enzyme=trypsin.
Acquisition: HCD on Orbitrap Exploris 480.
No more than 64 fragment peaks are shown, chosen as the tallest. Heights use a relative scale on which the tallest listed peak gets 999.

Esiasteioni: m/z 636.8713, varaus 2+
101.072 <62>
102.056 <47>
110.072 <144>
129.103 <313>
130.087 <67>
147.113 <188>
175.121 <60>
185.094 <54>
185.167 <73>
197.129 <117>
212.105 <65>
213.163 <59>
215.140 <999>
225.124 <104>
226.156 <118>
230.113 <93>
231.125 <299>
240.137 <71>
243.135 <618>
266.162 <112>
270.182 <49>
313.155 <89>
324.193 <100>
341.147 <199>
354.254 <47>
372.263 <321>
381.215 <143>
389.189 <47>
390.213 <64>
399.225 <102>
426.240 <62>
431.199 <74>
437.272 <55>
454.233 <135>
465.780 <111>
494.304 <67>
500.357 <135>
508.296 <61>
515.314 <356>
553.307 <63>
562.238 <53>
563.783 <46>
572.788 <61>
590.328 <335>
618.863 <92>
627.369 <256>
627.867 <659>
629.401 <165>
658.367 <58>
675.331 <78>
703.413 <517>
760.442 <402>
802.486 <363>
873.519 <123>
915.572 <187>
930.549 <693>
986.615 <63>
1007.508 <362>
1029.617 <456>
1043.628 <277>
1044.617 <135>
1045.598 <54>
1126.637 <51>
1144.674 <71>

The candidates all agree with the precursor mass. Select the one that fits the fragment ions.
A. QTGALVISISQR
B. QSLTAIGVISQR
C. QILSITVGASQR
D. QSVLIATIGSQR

(A)

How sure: 99%
Ions assigned:
* 175.121 = y1
* 390.213 = y3
* 590.328 = y5
* 703.413 = y6
* 802.486 = y7
* 915.572 = y8
* 986.615 = y9
* 1043.628 = y10
* 1144.674 = y11
* 230.113 = b2
* 212.105 = b2-H2O
* 341.147 = b4-NH3
* 454.233 = b5-NH3
* 553.307 = b6-NH3
* 101.072 = a1
* 627.867 = precursor-H2O(2+)